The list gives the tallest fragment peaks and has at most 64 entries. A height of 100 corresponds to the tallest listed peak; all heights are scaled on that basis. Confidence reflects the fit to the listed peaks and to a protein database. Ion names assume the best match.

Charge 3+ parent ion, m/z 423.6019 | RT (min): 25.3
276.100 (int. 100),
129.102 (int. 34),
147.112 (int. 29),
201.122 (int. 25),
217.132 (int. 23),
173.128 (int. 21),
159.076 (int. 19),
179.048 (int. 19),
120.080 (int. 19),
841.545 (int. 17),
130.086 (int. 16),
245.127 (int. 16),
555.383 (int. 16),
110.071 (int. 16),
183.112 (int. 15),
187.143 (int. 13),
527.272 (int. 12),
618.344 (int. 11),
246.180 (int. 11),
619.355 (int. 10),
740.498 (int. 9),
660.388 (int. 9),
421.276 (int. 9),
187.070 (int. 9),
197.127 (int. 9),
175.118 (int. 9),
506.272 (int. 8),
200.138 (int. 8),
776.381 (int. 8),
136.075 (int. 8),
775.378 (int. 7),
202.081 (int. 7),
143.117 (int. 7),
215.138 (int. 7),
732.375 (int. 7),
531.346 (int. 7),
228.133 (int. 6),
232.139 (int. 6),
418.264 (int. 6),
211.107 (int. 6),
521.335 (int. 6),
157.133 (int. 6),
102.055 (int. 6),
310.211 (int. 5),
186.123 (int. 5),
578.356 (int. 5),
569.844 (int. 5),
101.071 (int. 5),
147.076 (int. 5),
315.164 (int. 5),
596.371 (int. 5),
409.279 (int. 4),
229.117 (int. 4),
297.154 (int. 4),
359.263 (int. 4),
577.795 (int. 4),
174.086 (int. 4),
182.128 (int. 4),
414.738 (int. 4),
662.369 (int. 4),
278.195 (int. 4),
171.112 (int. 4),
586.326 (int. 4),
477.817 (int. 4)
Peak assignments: 147.112 is y_1 +K | 246.180 is y_2 +V | 359.263 is y_3 +I | 555.383 is y_5 +PV | 278.195 is y_5²⁺ | 740.498 is y_7 +GK | 841.545 is y_8 +T | 421.276 is y_8²⁺ | 477.817 is y_9²⁺ +L | 521.335 is y_10²⁺ +S | 578.356 is y_11²⁺ +N | 228.133 is b_2 +LN | 315.164 is b_3 +S | 129.102 is y_1-H2O | 130.086 is y_1-NH3 | 569.844 is y_11-NH3²⁺ | 211.107 is b_2-NH3 | 297.154 is b_3-H2O | 200.138 is a_2 | 310.211 is PVI internal | 409.279 is PVIV internal
Call: LNSLTGKPVIVK
P(correct): 0.99
Modified residues: none
Monoisotopic mass: 1267.7864 Da
Error: -2.0 ppm
Explained intensity: 30%
Bond coverage: 9 of 11
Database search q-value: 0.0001
Precursor neutral mass: 1267.784 Da
Specificity: one end was not made by the enzyme
Order not fixed by the main ion series: G6-K7, P8-V9

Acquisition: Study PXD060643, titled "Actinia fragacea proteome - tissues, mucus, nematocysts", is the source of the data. Species: Actinia fragacea. Conditions of this sample: extract: SDT buffer protein extract, trypsin digest. Digestion was done with trypsin. The spectra come from Q Exactive HF, and fragmentation was by HCD.